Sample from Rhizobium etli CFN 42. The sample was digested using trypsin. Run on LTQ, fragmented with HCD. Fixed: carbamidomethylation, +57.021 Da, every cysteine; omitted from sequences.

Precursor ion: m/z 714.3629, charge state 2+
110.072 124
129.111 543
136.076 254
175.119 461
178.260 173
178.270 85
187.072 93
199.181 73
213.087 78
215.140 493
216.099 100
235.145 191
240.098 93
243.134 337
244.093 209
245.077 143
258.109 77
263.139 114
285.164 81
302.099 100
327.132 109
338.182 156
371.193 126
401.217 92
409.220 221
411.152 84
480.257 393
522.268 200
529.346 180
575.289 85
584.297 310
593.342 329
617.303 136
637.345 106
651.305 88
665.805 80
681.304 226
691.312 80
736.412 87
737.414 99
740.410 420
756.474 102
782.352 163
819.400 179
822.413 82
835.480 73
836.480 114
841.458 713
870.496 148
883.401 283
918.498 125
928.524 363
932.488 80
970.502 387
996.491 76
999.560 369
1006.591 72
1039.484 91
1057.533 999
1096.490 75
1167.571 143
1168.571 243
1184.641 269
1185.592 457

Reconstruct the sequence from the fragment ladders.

A precursor at m/z 714.3629 with charge 2+ means a neutral mass of 1426.711 Da.

y-ion series, C-terminus onward, starting at 19.018 (water plus a proton):
y1 175.119: +156.101 = R
y2 338.182: +163.063 = Y
y3 409.220: +71.038 = A
y4 480.257: +71.037 = A
y5 593.342: +113.085 = L/I
y6 740.410: +147.068 = F
y7 841.458: +101.048 = T
y8 970.502: +129.044 = E
y9 1057.533: +87.031 = S
y10 1185.592: +128.059 = Q
How far from the last y ion to MH+? 242.13 = perhaps E + L/I, or K + N (order unknown)

We read the b series from the N-terminus, starting from a proton (1.007):
b2 243.134: +242.127 = perhaps E + L/I, or K + N (order unknown)
b3 371.193: +128.059 = Q

Result: (242.127 Da)QSETFLAAYR, incomplete where a mass is shown. Read L as L or I.

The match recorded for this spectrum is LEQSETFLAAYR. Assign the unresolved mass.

Gap 242.127 -> LE (242.127)
Peptide mass: 1426.709 Da (calculated).

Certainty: 99%
Assignments:
  175.119 y1
  338.182 y2
  409.220 y3
  480.257 y4
  593.342 y5
  740.410 y6
  841.458 y7
  970.502 y8
  1057.533 y9
  1185.592 y10
  243.134 b2
  371.193 b3
  1168.571 y10-NH3
  584.297 y10-H2O 2+
  215.140 a2
  216.099 int QS
  240.098 int EQ-H2O
  258.109 int EQ
  136.076 immonium Y